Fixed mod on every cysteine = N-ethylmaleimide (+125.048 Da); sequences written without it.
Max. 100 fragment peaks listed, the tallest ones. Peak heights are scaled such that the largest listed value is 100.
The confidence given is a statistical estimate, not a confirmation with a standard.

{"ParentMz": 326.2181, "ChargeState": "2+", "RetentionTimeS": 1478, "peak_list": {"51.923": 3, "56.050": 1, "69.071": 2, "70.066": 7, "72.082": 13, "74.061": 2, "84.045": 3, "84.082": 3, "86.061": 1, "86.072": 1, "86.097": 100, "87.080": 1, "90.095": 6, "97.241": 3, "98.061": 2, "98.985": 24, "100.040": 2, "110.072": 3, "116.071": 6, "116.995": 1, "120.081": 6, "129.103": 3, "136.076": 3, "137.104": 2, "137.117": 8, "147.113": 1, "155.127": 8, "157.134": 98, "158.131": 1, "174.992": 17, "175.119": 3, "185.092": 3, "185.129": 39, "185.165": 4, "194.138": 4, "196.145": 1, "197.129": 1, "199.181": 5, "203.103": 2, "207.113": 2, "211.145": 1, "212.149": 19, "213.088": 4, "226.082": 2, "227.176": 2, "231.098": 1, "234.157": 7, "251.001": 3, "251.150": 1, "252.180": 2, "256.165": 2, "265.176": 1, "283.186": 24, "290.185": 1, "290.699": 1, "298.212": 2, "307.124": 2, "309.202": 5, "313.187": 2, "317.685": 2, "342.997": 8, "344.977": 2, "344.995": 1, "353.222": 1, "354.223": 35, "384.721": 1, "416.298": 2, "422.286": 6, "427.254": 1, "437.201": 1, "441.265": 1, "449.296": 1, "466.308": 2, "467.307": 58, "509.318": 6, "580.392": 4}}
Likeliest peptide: ALIAAGK[Label:13C(6)15N(2)] (99%)
Formula: C23[13C]6H54N6[15N]2O8
Calculated monoisotopic mass: 650.4207 Da
Matched intensity: 69%
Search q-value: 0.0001
Precursor neutral mass: 650.422 Da
Stretches of unproven order: none
Peak labels:
86.10  immonium L/I
157.13  a2
467.31  y5
185.13  b2
354.22  y4
283.19  y3
212.15  y2
155.13  y1
137.12  y1-H2O
234.16  y5 2+
199.18  LI-CO internal
194.14  y2-H2O
580.39  y6
298.21  b3
313.19  IAAG internal
227.18  LI internal
256.17  IAA internal
290.70  y6 2+
265.18  y3-H2O

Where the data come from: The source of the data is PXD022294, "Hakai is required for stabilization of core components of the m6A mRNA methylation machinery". The biological material was derived from Drosophila melanogaster. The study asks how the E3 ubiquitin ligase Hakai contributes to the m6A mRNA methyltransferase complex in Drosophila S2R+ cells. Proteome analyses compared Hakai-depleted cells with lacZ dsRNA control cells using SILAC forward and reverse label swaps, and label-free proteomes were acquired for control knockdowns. The sample: strain: S2R+; material: cells; silac mix: Hakai knockdown (heavy) vs lacZ control knockdown (light), forward. The proteins had been digested by trypsin. Recorded with HCD fragmentation (instrument: Q Exactive Plus).